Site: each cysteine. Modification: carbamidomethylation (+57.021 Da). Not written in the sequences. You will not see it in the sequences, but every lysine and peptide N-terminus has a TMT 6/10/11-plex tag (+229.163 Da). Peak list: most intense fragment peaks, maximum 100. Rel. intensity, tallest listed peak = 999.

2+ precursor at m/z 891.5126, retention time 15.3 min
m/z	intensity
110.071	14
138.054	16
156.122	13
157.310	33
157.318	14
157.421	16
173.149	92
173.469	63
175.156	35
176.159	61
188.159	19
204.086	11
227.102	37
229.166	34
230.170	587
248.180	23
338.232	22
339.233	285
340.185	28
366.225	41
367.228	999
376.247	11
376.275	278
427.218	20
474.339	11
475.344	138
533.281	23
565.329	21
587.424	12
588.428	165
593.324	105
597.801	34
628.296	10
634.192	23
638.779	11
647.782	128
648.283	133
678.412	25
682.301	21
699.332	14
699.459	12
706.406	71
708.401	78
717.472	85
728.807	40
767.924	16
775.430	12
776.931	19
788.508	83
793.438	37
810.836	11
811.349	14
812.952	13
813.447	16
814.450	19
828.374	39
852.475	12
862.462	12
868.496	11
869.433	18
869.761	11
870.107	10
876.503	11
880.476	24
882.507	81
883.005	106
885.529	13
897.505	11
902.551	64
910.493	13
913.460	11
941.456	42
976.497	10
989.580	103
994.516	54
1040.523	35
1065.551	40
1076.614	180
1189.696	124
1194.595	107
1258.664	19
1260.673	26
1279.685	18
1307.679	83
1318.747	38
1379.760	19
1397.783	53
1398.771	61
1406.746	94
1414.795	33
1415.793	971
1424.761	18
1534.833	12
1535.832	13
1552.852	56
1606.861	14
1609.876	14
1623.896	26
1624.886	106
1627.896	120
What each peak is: 376.28 y1 | 475.34 y2 | 588.43 y3 | 717.47 y4 | 788.51 y5 | 902.55 y6 | 989.58 y7 | 1076.61 y8 | 1189.70 y9 | 1318.75 y10 | 1415.79 y11 | 708.40 y11++ | 367.23 b1 | 593.32 b3 | 706.41 b4 | 793.44 b5 | 880.48 b6 | 994.52 b7 | 1065.55 b8 | 533.28 b8++ | 1194.60 b9 | 597.80 b9++ | 1307.68 b10 | 1406.75 b11 | 699.46 y4-H2O | 885.53 y6-NH3 | 1397.78 y11-H2O | 1398.77 y11-NH3 | 775.43 b5-H2O | 862.46 b6-H2O | 976.50 b7-H2O | 339.23 a1 | 565.33 a3 | 678.41 a4 | 852.48 a6 | 1279.69 a10 | 882.51 precursor-H2O++ | 883.01 precursor-NH3++ | 227.10 PE internal | 340.19 PEL internal | 427.22 PELS internal | 628.30 PELSSN internal | 110.07 H immonium | 230.17 tag ion
Match: HPELSSNAELVK (0.99)
Molecular formula: C73[13C]8H134N18[15N]2O24
Calculated monoisotopic mass: 1781.0089 Da
Backbone bonds with an ion: 11 of 11
Species: Chaetomium thermophilum
Measured neutral mass: 1781.011 Da

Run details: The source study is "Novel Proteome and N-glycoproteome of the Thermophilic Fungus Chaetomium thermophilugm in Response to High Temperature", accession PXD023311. Sample origin: Thermochaetoides thermophila. Sample conditions: strain: CGMCC 3.17990; material: mycelium; medium: CCM medium; time: 3 days growth; temperature: 30, 50 and 55 °C mixed in one TMT set; fraction: 15. Proteolysis was carried out with trypsin. Recorded with HCD fragmentation (instrument: Q Exactive Plus).